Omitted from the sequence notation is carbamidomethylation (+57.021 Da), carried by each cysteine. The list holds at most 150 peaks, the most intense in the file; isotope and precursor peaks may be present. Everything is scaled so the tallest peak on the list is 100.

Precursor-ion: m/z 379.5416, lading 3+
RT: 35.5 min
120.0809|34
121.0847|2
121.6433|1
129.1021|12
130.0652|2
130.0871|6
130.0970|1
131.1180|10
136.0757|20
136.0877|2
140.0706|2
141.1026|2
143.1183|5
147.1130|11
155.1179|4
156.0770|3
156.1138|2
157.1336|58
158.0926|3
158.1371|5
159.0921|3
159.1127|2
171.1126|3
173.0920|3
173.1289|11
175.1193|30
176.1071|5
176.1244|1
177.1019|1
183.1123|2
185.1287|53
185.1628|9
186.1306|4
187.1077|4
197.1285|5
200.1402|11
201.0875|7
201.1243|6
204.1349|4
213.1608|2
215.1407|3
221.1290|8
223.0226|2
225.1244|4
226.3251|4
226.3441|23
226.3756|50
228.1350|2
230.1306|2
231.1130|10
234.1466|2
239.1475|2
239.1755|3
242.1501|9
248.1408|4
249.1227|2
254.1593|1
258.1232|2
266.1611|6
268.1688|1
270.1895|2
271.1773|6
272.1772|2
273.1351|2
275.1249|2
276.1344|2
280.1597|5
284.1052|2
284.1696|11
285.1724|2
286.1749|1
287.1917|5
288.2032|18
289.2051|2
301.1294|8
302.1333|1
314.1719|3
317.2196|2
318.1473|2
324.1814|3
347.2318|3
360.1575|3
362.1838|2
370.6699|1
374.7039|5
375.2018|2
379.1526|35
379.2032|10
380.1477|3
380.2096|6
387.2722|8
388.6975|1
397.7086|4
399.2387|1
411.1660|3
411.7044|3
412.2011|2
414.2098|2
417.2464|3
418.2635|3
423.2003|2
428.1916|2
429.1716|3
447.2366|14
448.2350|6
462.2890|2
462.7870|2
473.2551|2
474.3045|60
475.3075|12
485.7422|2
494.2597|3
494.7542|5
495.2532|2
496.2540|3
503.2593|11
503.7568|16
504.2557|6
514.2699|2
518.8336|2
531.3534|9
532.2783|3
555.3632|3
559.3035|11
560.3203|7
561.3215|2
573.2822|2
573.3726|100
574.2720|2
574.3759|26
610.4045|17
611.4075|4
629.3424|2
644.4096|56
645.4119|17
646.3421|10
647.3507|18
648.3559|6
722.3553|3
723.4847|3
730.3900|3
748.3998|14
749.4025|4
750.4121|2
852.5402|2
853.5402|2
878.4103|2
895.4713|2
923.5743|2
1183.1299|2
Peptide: IQFTSLYHK
Match probability: 0.99
PTMs: none
Chemical formula: C54H81N13O14
Share of listed intensity explained: 20%
Bonds covered: 7 of 8
From protein: Forkhead box protein K1 (FOXK1, P85037)
Position in protein: 199-207
Protein's organism: Homo sapiens
Neutral mass: 1135.603 Da
Interpreted peaks:
120.0809 → imm(F)
121.0847 → imm(F) isotope
129.1021 → y1-H2O
130.0871 → y1-NH3
136.0757 → imm(Y)
147.1130 → y1
225.1244 → b2-NH3
242.1501 → b2
266.1611 → y2-H2O
284.1696 → y2
285.1724 → y2 isotope
324.1814 → y5²⁺
374.7039 → y6²⁺
375.2018 → y6²⁺ isotope
447.2366 → y3
503.2593 → y8-H2O²⁺
503.7568 → y8-NH3²⁺
504.2557 → y8-NH3²⁺ isotope
560.3203 → y4
561.3215 → y4 isotope
629.3424 → y5-H2O
647.3507 → y5
648.3559 → y5 isotope
730.3900 → y6-H2O
748.3998 → y6
749.4025 → y6 isotope
750.4121 → y6 2nd isotope
895.4713 → y7

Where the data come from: Taxon: Homo sapiens. Recorded for this sample: strain: MCF7; material: cells; extract: pan-14-3-3 immunoprecipitation. The proteins underwent trypsin digestion. These are HCD spectra acquired on Orbitrap Exploris 480.